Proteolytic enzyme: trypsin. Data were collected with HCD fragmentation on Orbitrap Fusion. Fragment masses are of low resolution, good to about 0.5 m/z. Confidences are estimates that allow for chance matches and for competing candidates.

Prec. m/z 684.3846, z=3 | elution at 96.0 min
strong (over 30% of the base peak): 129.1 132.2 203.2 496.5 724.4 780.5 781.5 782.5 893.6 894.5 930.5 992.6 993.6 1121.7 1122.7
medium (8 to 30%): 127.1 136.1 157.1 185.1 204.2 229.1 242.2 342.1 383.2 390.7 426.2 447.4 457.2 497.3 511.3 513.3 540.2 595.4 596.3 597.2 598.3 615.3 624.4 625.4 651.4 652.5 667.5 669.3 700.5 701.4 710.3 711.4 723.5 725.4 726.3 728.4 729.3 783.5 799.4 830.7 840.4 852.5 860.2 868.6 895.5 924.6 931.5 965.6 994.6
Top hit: GVLKPGVELVEPTSGNTGIAL (0.99)
Calculated monoisotopic mass: 2050.1310 Da | Precursor error: +0.5 ppm | Matched intensity: 50% | Bonds covered: 10 of 20 | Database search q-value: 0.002 | Neutral mass: 2050.132 Da | Order taken from the database: G1-V2, L3-V7, P12-T17
Peak annotations:
- 129.1: a2
- 132.2: y1
- 157.1: b2
- 185.1: y2-H2O
- 203.2: y2
- 242.2: a3
- 390.7: b8²⁺
- 447.4: b9²⁺
- 651.4: b7
- 723.5: b15-H2O²⁺
- 780.5: b8
- 781.5: b8 13C
- 840.4: b17²⁺
- 868.6: b18²⁺
- 893.6: b9
- 894.5: b9 13C
- 930.5: y10
- 992.6: b10
- 1121.7: b11